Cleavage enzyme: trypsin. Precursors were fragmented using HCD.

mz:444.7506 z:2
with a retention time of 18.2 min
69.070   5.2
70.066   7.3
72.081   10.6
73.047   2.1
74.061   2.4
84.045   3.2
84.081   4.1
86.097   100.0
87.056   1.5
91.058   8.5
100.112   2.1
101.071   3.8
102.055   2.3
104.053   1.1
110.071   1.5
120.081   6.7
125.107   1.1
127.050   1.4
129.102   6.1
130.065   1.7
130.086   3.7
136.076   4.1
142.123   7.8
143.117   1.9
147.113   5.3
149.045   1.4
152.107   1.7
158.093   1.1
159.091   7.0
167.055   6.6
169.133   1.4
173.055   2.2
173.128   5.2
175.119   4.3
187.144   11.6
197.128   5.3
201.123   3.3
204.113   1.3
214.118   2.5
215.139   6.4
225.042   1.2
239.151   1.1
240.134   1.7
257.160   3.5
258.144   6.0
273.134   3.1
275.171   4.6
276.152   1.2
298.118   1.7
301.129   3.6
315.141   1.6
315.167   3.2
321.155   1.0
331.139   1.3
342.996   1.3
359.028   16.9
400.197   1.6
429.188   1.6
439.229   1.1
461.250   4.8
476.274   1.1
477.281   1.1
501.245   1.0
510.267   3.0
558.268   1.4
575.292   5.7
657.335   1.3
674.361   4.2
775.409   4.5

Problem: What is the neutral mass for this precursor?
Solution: 887.487 Da [(m/z − 1.00728) × 2].

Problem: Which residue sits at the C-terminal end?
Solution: Lysine [K].

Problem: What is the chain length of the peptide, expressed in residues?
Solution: Its length is 7 residues.

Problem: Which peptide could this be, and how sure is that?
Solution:
1. ITVNWQK | 0.99

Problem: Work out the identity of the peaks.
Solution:
mz,ion
72.08,immonium V
74.06,immonium T
84.05,immonium Q-NH3
84.08,immonium K-NH3
86.10,immonium L/I
87.06,immonium N
101.07,immonium Q
129.10,y1-H2O
130.09,y1-NH3
147.11,y1
159.09,immonium W
173.13,internal-TV-CO
187.14,a2
197.13,b2-H2O
201.12,internal-TV
214.12,internal-VN
215.14,b2
257.16,y2-H2O
258.14,y2-NH3
273.13,internal-NW-CO
275.17,y2
301.13,internal-NW
315.17,internal-TVN
400.20,internal-VNW
429.19,internal-NWQ
461.25,y3
501.25,internal-TVNW
558.27,y4-NH3
575.29,y4
657.34,y5-NH3
674.36,y5
775.41,y6

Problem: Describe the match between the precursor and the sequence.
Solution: The calculated value is m/z 444.7505, and the resulting error is +0.2 ppm.

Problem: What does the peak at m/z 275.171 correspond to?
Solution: For m/z 275.171, the assignment is y2: the last 2 residues (QK), charge 1+.

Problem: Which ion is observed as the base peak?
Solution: The signal at m/z 86.097 corresponds to immonium L/I, namely the immonium ion of leucine or isoleucine.